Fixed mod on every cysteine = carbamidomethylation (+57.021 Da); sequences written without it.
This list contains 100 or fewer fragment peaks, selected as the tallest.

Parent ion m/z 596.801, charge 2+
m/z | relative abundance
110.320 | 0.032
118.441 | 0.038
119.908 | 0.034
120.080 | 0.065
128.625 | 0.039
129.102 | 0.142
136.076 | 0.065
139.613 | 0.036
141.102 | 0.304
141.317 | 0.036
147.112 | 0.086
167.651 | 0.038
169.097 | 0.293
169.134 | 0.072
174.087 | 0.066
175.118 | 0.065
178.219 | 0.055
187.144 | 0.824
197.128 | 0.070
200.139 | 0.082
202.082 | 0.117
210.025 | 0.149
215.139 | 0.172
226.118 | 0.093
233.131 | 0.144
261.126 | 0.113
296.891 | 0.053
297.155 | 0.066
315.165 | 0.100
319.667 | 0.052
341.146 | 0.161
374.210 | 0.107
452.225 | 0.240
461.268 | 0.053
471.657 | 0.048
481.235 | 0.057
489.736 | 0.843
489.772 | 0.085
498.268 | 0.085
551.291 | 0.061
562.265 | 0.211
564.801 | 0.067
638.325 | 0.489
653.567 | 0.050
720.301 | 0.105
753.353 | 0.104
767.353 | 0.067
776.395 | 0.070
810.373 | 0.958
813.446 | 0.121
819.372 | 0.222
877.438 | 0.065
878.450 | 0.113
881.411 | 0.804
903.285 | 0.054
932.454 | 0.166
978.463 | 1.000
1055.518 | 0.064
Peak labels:
175.118: y1 +R
452.225: y4 +GYG
551.291: y5 +V
638.325: y6 +S
319.667: y6++
753.353: y7 +D
810.373: y8 +G
881.411: y9 +A
978.463: y10 +P
489.736: y10++
215.139: b2 +TI
197.128: b2-H2O
187.144: a2
141.102: PA-CO internal
169.097: PA internal
226.118: PAG internal
341.146: PAGD internal
136.076: Y immonium
Proposed peptide: TIPAGDSVGYGR [0.99]
PTMs: none | Chemical formula: C51H81N15O18 | Theoretical neutral mass: 1191.5884 Da | Bonds covered: 8 of 11 | Protein match: Alanine racemase (Fjoh_1318, A5FKC2) | Residues: 709-720 | Stretches of unproven order: T1-I2, G9-G11
Looks chimeric with: NSLTTLPM[Oxidation]GGGK (2+), giving y1 147.112, b2 202.082, b3 315.165, y6 562.265, y8 776.395, y9 877.438

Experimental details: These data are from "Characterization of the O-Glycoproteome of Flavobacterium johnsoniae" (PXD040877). This sample is of Flavobacterium johnsoniae UW101 origin. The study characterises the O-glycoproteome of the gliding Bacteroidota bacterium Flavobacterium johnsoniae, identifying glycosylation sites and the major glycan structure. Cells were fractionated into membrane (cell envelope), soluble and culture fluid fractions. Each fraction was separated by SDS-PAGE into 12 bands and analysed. Conditions of this sample: strain: UW101; extract: SDS-PAGE gel bands, trypsin digest. Digestion was done with trypsin. Note that the instrument was Orbitrap Fusion Lumos.